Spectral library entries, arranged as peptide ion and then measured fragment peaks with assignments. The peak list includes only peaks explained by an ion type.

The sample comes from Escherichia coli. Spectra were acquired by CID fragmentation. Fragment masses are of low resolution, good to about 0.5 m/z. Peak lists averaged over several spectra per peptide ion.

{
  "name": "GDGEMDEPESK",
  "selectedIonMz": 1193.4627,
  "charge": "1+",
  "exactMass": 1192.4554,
  "mzs": [460.30, 461.30, 571.30, 572.30, 587.20, 589.30, 590.30, 716.20, 717.30, 835.30, 836.30, 1021.40, 1022.40, 1029.30, 1175.40],
  "intensities": [0.52, 0.08, 0.34, 0.07, 0.02, 0.26, 0.05, 0.07, 0.02, 0.13, 0.05, 1.00, 0.35, 0.03, 0.28],
  "annotation": ["y(4)", "y(4) M+1", "y(5)-H2O", "y(5)-H2O M+1", "b(6)-H2O", "y(5)", "y(5) M+1", "b(7)-H2O", "b(7)-H2O M+1", "y(7)", "y(7) M+1", "y(9)", "y(9) M+1", "b(10)-H2O", "precursor-H2O"]
}
Match confidence: 0.99

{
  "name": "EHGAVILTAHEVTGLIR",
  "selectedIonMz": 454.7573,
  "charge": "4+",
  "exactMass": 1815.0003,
  "mzs": [288.20, 404.10, 441.60, 494.20, 495.30, 498.40, 548.90, 559.30, 596.50, 605.50, 607.30, 608.40, 629.60],
  "intensities": [0.07, 0.32, 0.31, 0.19, 0.05, 0.22, 1.00, 0.14, 0.36, 0.71, 0.24, 0.06, 0.15],
  "annotation": ["y(2)", "y(11)(3+)", "y(12)(3+)", "b(5)", "b(5) M+1", "y(9)(2+) or y(14)(3+)", "y(10)(2+)", "y(5)", "y(11)-H2O(2+)", "y(11)(2+)", "b(6)", "b(6) M+1", "b(12)(2+)"]
}
Match confidence: 0.99

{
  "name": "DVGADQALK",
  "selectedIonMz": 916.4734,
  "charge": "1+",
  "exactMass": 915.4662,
  "mzs": [442.30, 459.30, 574.30, 639.20, 640.30, 657.30, 702.50, 752.30, 753.30, 770.30, 801.50, 802.40, 898.40, 899.50],
  "intensities": [0.16, 0.30, 0.10, 0.21, 0.09, 0.26, 0.26, 0.21, 0.07, 0.34, 1.00, 0.10, 0.52, 0.52],
  "annotation": ["y(4)-NH3", "y(4)", "y(5)", "b(7)-H2O", "b(7)-H2O M+1", "b(7)", "y(7)", "b(8)-H2O", "b(8)-H2O M+1", "b(8)", "y(8)", "y(8) M+1", "precursor-H2O", "precursor-NH3"]
}
Match confidence: 0.99

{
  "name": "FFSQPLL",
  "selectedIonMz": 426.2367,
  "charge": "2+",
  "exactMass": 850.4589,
  "mzs": [295.00, 342.20, 417.10, 492.10, 510.00, 511.10, 589.20, 607.20, 608.20, 702.20, 720.20, 721.20],
  "intensities": [0.07, 0.83, 0.40, 0.16, 0.80, 0.14, 0.03, 0.12, 0.03, 0.07, 1.00, 0.16],
  "annotation": ["b(2)", "y(3)", "precursor-H2O(2+)", "b(4)-H2O", "b(4)", "b(4) M+1", "b(5)-H2O", "b(5)", "b(5) M+1", "b(6)-H2O", "b(6)", "b(6) M+1"]
}
Match confidence: 0.95